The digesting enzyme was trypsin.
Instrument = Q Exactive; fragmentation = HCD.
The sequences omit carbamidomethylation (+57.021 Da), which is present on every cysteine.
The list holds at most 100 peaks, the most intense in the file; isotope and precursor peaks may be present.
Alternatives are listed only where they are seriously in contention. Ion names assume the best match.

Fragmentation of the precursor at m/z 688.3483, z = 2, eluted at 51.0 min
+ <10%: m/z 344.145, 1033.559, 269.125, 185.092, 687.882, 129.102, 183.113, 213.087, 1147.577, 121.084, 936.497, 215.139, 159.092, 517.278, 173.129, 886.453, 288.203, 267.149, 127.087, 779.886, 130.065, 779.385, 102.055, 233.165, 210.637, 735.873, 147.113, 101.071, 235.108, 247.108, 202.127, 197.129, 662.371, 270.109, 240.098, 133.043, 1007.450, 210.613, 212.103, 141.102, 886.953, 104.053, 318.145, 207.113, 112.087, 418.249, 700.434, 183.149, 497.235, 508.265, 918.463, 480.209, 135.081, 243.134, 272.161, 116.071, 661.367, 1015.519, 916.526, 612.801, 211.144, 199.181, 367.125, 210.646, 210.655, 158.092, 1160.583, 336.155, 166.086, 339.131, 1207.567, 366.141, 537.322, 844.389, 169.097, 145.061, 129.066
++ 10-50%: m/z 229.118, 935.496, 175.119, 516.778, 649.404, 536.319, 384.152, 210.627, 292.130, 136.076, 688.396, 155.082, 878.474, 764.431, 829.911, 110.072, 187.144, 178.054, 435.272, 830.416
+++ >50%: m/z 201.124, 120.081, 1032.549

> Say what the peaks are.
imm(R-NH3) (112.087); imm(F) (120.081); imm(F) isotope (121.084); int. PG-CO (127.087); int. PG (155.082); y1-NH3 (158.092); y1 (175.119); int. DP-CO (185.092); int. LT-CO (187.144); int. LT-H2O (197.129); a2 (201.124); a2 isotope (202.127); int. DP (213.087); int. LT (215.139); b2 (229.118); int. PGN (269.125); int. DPG (270.109); y2 (288.203); b3 (344.145); int. DPGN (384.152); y3-NH3 (418.249); y3 (435.272); b5-H2O (480.209); int. PGNDL (497.235); y9-NH3(2+) (508.265); y9(2+) (516.778); y9(2+) isotope (517.278); y4 (536.319); y4 isotope (537.322); y5 (649.404); y6 (764.431); y7 (878.474); y8-NH3 (918.463); y8 (935.496); y8 isotope (936.497); y9-NH3 (1015.519); y9 (1032.549); y9 isotope (1033.559); y10 (1147.577)

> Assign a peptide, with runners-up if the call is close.
1. DLDPGNDLTFLR	very high, 99%

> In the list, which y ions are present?
y1, y2, y3, y4, y5, y6, y7, y8, y9 and y10.